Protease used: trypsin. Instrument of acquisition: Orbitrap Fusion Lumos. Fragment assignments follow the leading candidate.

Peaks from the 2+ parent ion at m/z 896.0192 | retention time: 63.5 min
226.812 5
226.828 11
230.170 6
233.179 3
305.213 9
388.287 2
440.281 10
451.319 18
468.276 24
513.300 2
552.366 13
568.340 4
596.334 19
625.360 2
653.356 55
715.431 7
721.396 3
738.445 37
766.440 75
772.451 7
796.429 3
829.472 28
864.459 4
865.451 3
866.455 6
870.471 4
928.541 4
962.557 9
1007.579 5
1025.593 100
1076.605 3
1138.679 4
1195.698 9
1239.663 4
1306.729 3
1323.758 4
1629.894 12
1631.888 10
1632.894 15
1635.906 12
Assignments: 451.319 y1, 552.366 y2, 715.431 y3, 772.451 y4, 829.472 y5, 928.541 y6, 1025.593 y7, 513.300 y7^2, 1138.679 y8, 1195.698 y9, 1323.758 y10, 468.276 b1, 596.334 b2, 653.356 b3, 766.440 b4, 962.557 b6, 1076.605 b8, 1239.663 b9, 1007.579 y7-18, 1306.729 y10-17, 440.281 a1, 568.340 a2, 625.360 a3, 738.445 a4, 305.213 tag ion
Peptide candidates:
* (tmtpro)-YQGIPVGGYTK(tmtpro) 99%
Chemical formula: C71[13C]14H133N15[15N]4O22 | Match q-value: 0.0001 | Observed mass: 1790.024 Da